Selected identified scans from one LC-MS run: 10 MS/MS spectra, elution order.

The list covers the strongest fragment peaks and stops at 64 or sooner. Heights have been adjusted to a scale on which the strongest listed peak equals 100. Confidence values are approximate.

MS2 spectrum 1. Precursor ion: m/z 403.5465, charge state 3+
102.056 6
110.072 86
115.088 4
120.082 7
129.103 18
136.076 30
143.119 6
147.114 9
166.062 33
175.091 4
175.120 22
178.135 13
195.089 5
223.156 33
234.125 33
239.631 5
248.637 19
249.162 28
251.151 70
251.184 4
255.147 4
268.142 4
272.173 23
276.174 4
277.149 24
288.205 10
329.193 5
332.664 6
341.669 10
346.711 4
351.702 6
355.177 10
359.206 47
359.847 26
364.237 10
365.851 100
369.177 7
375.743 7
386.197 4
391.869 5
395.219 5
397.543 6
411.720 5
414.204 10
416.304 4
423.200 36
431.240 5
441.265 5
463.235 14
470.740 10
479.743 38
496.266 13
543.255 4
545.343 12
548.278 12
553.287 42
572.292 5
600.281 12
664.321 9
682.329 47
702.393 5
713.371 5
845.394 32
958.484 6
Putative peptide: LHLYEGHSPR
Reliability: near certain
Monoisotopic mass: 1207.6098 Da; Mass error: +6.5 ppm; Bond coverage: 9 of 9; Source protein: Purine nucleoside phosphorylase (C3Y92_14730, A0A4P6HMJ1); Observed mass: 1207.618 Da
Annotation: imm(E) (102.06), imm(H) (110.07), imm(Y) (136.08), y1 (175.12), int(GH) (195.09), a2 (223.16), y4-H2O^2 (239.63), y4^2 (248.64), b2 (251.15), y2-NH3 (255.15), y5-H2O^2 (268.14), y2 (272.17), y5^2 (277.15), y6-H2O^2 (332.66), y6^2 (341.67), y3 (359.21), b3 (364.24), y9^3 (365.85), prec-H2O^3 (397.54), y7^2 (423.20), y8-H2O^2 (470.74), y8^2 (479.74), y4 (496.27), y9^2 (548.28), y5 (553.29), y6-H2O (664.32), y6 (682.33), b6 (713.37), y7 (845.39), y8 (958.48)

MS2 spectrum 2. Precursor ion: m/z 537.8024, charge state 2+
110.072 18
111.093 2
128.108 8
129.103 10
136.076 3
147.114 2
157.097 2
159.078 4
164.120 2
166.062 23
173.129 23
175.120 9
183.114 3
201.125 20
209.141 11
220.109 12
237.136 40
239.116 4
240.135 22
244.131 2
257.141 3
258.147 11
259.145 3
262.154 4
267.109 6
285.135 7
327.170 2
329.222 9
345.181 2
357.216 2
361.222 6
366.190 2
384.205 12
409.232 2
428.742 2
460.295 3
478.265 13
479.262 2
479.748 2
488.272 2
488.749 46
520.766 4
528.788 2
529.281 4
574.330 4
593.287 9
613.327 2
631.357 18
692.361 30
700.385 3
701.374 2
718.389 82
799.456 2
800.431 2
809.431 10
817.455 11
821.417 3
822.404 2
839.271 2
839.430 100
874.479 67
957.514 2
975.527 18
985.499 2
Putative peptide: VTGVSGNVVSR
Reliability: near certain
Monoisotopic mass: 1073.5829 Da; Mass error: +6.8 ppm; Bond coverage: 10 of 10; Source protein: Phosphatase (C3Y92_15255, A0A4P6HMS8); Observed mass: 1073.590 Da
Annotation: int(GV-CO) (129.10), int(GV) (157.10), int(TG) (159.08), a2 (173.13), y1 (175.12), b2-H2O (183.11), b2 (201.13), b3-H2O (240.14), int(GVS) (244.13), b3 (258.15), y2 (262.15), a4 (329.22), int(TGVS) (345.18), b4 (357.22), y3 (361.22), y8^2 (409.23), y9-H2O^2 (428.74), y4 (460.30), y10-H2O^2 (479.26), y10^2 (488.27), y5 (574.33), y6 (631.36), y7-H2O (700.39), y7 (718.39), y8-NH3 (800.43), y8 (817.46), y9 (874.48), y10-H2O (957.51), y10 (975.53)
Probably mixed in: VHFVDTTTR (2+), giving b2 (237.14), b3 (384.21), y4 (478.27), y6 (692.36), y7 (839.43)

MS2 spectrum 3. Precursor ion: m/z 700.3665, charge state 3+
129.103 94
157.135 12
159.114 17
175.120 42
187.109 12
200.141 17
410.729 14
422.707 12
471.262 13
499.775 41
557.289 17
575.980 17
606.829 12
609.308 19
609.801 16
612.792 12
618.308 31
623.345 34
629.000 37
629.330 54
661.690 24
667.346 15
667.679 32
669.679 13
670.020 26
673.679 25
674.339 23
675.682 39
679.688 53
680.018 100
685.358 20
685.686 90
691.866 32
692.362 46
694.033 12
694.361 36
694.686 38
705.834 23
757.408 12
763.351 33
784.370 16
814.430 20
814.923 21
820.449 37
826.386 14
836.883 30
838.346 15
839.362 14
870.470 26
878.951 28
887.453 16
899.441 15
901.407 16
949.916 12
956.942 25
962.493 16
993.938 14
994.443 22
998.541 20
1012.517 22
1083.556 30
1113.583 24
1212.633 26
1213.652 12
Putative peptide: AAGALSGTWAGIGVRTDPAGDR
Reliability: very likely
Monoisotopic mass: 2098.0556 Da; Mass error: +10.5 ppm; Bond coverage: 6 of 21; Source protein: BREX-3 system phosphatase PglZ (pglZ, A0A6N7IQF3); Observed mass: 2098.078 Da
Annotation: y1 (175.12), b6 (471.26), b8 (629.33), prec-H2O^3 (694.36), prec-NH3^3 (694.69), y16^2 (814.92), y8 (887.45), b13 (1113.58), b14 (1212.63), y12 (1213.65)

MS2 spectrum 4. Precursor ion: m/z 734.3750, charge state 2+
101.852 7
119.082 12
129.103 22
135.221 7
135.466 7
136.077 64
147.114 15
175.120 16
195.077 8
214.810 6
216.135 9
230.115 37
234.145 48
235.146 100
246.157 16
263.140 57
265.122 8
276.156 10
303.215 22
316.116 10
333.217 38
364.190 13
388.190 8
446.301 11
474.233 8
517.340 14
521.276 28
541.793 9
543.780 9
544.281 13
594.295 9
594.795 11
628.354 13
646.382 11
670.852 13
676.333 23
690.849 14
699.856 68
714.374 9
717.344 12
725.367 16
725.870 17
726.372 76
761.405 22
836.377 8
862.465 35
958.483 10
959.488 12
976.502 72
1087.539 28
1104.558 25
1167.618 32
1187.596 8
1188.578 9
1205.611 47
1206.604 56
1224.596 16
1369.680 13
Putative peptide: VYTQNTDEAIVSK
Reliability: near certain
Monoisotopic mass: 1466.7253 Da; Mass error: +6.9 ppm; Bond coverage: 11 of 12; Source protein: DNA methylase (C3Y92_05970, A0A4V0YQM4); Observed mass: 1466.735 Da
Annotation: y1-H2O (129.10), imm(Y) (136.08), y1 (147.11), y2-H2O (216.14), int(TQ) (230.12), y2 (234.15), a2 (235.15), b2 (263.14), int(YT) (265.12), int(DEA) (316.12), y3 (333.22), b3 (364.19), y4 (446.30), b4-H2O (474.23), y5 (517.34), y10-H2O^2 (543.78), y11-NH3^2 (594.80), y6 (646.38), y12-NH3^2 (676.33), prec-H2O^2 (725.37), prec-NH3^2 (725.87), y7 (761.41), y8 (862.47), y9-H2O (958.48), y9-NH3 (959.49), y9 (976.50), y10-NH3 (1087.54), y10 (1104.56), y11-H2O (1187.60), y11-NH3 (1188.58), y11 (1205.61), y11 13C (1206.60)

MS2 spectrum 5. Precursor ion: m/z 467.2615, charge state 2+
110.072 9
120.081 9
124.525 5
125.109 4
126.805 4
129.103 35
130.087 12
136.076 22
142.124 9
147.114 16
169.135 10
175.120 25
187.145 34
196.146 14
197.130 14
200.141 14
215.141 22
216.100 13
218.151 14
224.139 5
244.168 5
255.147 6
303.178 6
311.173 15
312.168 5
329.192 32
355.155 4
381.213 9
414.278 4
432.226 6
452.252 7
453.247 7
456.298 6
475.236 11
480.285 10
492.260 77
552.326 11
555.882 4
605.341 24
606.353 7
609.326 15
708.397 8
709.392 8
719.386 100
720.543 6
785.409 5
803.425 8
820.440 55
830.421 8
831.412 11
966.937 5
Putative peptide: LTNIYGPR
Reliability: very likely
Monoisotopic mass: 932.5080 Da; Mass error: +0.5 ppm; Bond coverage: 6 of 7; Source protein: NAD-dependent dehydratase (C3Y92_20260, A0A4P6HVQ3); Observed mass: 932.508 Da
Annotation: imm(Y) (136.08), y1 (175.12), a2 (187.15), b2-H2O (197.13), b2 (215.14), int(TN) (216.10), y2-NH3 (255.15), y5^2 (303.18), b3-H2O (311.17), y3-NH3 (312.17), y3 (329.19), y4-NH3 (475.24), y4 (492.26), b5 (605.34), y6 (719.39), y7-NH3 (803.43), y7 (820.44)

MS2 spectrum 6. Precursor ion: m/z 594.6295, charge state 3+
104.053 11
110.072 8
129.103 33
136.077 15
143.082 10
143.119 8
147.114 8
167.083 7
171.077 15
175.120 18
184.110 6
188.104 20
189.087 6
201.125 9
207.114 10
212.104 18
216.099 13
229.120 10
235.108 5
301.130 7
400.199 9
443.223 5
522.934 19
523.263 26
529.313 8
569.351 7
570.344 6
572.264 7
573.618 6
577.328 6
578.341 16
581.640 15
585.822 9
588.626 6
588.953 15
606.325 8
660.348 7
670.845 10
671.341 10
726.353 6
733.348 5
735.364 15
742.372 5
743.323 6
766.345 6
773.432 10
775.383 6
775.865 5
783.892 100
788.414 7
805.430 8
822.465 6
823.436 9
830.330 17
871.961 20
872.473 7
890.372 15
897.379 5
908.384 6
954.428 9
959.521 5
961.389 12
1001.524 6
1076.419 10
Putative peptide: NTPEEIREAAVEMHR
Reliability: near certain
Monoisotopic mass: 1780.8526 Da; Mass error: +7.9 ppm; Bond coverage: 9 of 14; Source protein: TIGR04372 family glycosyltransferase (C3Y92_20440, A0A4P6HQP8); Observed mass: 1780.867 Da
Annotation: imm(M) (104.05), imm(H) (110.07), y1 (175.12), a2 (188.10), b2 (216.10), y3 (443.22), y13^3 (522.93), y4 (572.26), prec-H2O^3 (588.63), prec-NH3^3 (588.95), y10^2 (606.33), y11^2 (670.85), y5 (671.34), y12-H2O^2 (726.35), y12^2 (735.36), y6 (742.37), y13-NH3^2 (775.38), y13^2 (783.89)

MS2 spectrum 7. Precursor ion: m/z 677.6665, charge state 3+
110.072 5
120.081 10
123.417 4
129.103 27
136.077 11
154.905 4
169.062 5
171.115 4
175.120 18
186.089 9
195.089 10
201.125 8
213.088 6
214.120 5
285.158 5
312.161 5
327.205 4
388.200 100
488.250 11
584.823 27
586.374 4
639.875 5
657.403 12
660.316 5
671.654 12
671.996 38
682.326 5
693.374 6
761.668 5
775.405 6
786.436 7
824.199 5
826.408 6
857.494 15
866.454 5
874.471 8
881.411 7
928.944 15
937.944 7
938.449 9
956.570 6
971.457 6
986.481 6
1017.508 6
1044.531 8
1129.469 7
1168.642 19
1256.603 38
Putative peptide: RIEFFYTSPDMRPSER
Reliability: very likely
Monoisotopic mass: 2029.9680 Da; Mass error: +4.8 ppm; Bond coverage: 7 of 15; Source protein: Chemotaxis protein MotB (C3Y92_16740, A0A4V0YR72); Observed mass: 2029.978 Da
Annotation: imm(F) (120.08), imm(Y) (136.08), y1 (175.12), int(PD) (213.09), y6^2 (388.20), y4 (488.25), prec-H2O^3 (671.65), prec-NH3^3 (672.00), b5 (693.37), y6 (775.41), y14^2 (881.41), b15^2 (928.94), y15^2 (937.94), y15^2 13C (938.45), b8 (1044.53), b10 (1256.60)

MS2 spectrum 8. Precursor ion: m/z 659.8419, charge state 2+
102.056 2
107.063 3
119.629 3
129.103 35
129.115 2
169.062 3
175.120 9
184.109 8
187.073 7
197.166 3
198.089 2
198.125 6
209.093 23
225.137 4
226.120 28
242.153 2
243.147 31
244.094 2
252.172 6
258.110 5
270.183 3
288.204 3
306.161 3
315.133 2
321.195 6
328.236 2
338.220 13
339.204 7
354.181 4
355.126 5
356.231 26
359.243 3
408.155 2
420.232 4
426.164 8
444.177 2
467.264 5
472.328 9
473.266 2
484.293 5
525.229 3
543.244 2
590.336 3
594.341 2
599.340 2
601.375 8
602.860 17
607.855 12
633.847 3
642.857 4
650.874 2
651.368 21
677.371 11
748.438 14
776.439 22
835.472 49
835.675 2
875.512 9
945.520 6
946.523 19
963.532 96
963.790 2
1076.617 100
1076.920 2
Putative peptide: EGGEAVVSAVAAMK
Reliability: very likely
Monoisotopic mass: 1317.6599 Da; Mass error: +7.1 ppm; Bond coverage: 7 of 13; Source protein: Chemotaxis protein (C3Y92_12585, A0A4P6HLF4); Observed mass: 1317.669 Da
Annotation: a1 (102.06), y1-H2O (129.10), b2-H2O (169.06), b2 (187.07), b3 (244.09), b4-H2O (355.13), y4 (420.23), b5-H2O (426.16), b5 (444.18), b6-H2O (525.23), b6 (543.24), y6 (590.34), y7 (677.37), y8 (776.44), y9 (875.51)
Probably mixed in: NKLQSFELALR (2+), giving y1 (175.12), b2 (243.15), y2 (288.20), b3 (356.23), y3 (359.24), y4 (472.33), b4 (484.29), y5 (601.38), y6 (748.44), y7 (835.47), y8 (963.53), y9 (1076.62)

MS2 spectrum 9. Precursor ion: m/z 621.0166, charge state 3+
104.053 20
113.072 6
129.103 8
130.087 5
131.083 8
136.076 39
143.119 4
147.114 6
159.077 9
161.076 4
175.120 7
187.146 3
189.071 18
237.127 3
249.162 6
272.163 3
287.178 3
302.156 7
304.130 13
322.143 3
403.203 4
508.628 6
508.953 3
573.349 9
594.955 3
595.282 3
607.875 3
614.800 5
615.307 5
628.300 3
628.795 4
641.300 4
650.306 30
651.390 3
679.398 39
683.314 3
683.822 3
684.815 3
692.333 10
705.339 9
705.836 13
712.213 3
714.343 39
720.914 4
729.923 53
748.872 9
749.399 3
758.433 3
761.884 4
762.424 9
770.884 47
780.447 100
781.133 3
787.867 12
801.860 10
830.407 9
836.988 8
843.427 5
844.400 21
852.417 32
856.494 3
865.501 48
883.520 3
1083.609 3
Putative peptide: MGITTGSLTVLVDRLER
Reliability: very likely
Monoisotopic mass: 1860.0139 Da; Mass error: +7.6 ppm; Bond coverage: 7 of 16; Source protein: MarR family transcriptional regulator (C3Y92_13165, A0A4P6HNB4); Observed mass: 1860.028 Da
Annotation: imm(M) (104.05), int(TG-CO) (131.08), int(TG) (159.08), a2 (161.08), y1 (175.12), b2 (189.07), int(GIT) (272.16), y4^2 (287.18), b3 (302.16), b4 (403.20), y4 (573.35), y12^2 (679.40), y13-H2O^2 (720.91), y13^2 (729.92), y14^2 (780.45), y15^2 (836.99), y16-H2O^2 (856.49), y16^2 (865.50)

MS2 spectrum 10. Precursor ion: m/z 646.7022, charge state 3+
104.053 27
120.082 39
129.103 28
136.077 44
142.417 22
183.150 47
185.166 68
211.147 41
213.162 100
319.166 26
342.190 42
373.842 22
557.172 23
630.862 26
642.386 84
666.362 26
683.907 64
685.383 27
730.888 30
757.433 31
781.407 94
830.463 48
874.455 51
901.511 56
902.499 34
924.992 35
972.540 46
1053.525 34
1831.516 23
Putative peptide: VLMPIMPALAASTPILDGK
Reliability: very likely
Monoisotopic mass: 1937.0730 Da; Mass error: +6.1 ppm; Bond coverage: 7 of 18; Source protein: Glutamate--cysteine ligase (C3Y92_10885, A0A4P6I1N4); Observed mass: 1937.085 Da
Annotation: imm(M) (104.05), y1-H2O (129.10), a2 (185.17), b2 (213.16), y3 (319.17), int(LMP) (342.19), y6 (642.39), b6 (685.38), y8 (830.46), y9 (901.51), y10 (972.54)

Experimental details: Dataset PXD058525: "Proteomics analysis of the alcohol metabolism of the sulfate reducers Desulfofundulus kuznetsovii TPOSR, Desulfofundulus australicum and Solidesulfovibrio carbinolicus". Experimental condition: material: cells; genotype: wild type; treatment: electron donor: ethanol; dose: 20 mM; medium: sulfate basal medium with cobalt and vitamin B12; time: mid-exponential phase. Peptides were produced with trypsin as the protease. The instrument in this experiment was Orbitrap Exploris 480; ions were fragmented by HCD.